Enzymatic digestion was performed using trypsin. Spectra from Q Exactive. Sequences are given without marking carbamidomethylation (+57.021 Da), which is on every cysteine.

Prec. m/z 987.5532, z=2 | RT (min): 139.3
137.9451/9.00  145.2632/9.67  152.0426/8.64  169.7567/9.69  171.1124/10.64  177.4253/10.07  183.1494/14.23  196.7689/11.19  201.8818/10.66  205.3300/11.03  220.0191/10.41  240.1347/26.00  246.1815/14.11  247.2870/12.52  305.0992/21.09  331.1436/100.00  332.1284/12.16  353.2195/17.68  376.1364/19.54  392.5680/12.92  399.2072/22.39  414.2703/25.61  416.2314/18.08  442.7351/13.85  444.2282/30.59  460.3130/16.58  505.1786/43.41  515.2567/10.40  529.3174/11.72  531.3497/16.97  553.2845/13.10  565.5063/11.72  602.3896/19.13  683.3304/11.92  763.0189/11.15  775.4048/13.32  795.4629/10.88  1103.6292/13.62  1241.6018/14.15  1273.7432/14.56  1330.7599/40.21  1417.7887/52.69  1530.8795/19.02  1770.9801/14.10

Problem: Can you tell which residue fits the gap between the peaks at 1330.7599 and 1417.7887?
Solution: Between the peaks lies a gap of 87.0288, matching serine (S), for which the residue mass is 87.0320.

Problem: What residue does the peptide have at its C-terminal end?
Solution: K = lysine.

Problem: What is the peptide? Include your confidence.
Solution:
1. IGCLLSGGLDSSLVAATLVK (prob. 0.99)

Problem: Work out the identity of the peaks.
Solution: 246.1815 -> y2; 460.3130 -> y4; 531.3497 -> y5; 602.3896 -> y6; 1103.6292 -> y11; 1273.7432 -> y13; 1330.7599 -> y14; 1417.7887 -> y15; 1530.8795 -> y16; 171.1124 -> b2; 331.1436 -> b3; 444.2282 -> b4; 416.2314 -> a4

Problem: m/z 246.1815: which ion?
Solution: The signal at m/z 246.1815 is annotated y2: the last 2 residues (VK), charge 1+.

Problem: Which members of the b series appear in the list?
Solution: b2, b3 and b4.

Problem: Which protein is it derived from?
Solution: Asparagine synthetase [glutamine-hydrolyzing] (asns, A0A8C4IA93), residues 253 to 272.